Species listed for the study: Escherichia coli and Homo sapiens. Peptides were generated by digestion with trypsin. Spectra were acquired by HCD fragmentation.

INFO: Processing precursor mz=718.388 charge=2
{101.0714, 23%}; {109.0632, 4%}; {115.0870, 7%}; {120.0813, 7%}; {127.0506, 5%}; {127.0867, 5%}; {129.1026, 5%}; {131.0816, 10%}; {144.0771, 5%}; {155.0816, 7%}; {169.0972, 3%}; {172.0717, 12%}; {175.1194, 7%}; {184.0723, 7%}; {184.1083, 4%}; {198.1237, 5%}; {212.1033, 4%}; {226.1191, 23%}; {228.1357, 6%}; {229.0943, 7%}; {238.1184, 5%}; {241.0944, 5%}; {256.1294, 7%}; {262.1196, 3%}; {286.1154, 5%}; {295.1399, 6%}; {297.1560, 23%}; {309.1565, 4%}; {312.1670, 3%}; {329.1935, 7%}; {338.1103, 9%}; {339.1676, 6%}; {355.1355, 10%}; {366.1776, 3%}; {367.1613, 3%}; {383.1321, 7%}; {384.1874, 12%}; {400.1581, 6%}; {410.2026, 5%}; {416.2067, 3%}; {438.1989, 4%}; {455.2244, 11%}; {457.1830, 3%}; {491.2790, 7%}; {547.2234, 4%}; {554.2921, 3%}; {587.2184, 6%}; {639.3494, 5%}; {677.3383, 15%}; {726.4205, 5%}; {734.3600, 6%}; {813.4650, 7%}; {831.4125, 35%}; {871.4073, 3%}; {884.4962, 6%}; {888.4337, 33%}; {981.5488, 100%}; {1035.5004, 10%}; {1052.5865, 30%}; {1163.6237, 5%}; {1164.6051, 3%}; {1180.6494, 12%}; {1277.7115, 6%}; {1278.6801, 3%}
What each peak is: y1 +R at 175.1194, y3 +GP at 329.1935, y7 at 726.4205, y8 +S at 813.4650, y9 +A at 884.4962, y10 +P at 981.5488, y10++ at 491.2790, y11 +A at 1052.5865, y12 +Q at 1180.6494, y13 +P at 1277.7115, y13++ at 639.3494, b2 +(+57.02)-TP at 256.1294, b3 +Q at 384.1874, b4 +A at 455.2244, b12 at 1164.6051, y3-NH3 at 312.1670, y12-NH3 at 1163.6237, b2-H2O at 238.1184, b3-H2O at 366.1776, b3-NH3 at 367.1613, b4-NH3 at 438.1989, a1 at 131.0816, a2 at 228.1357, internal-GP-CO at 127.0867, internal-GP at 155.0816, internal-AP at 169.0972, internal-PQ-CO at 198.1237, internal-PQ at 226.1191, internal-PQA at 297.1560, internal-PASANL at 554.2921, immonium Q at 101.0714
Call: (+57.02)-TPQAPASANLVGPR, probability 75%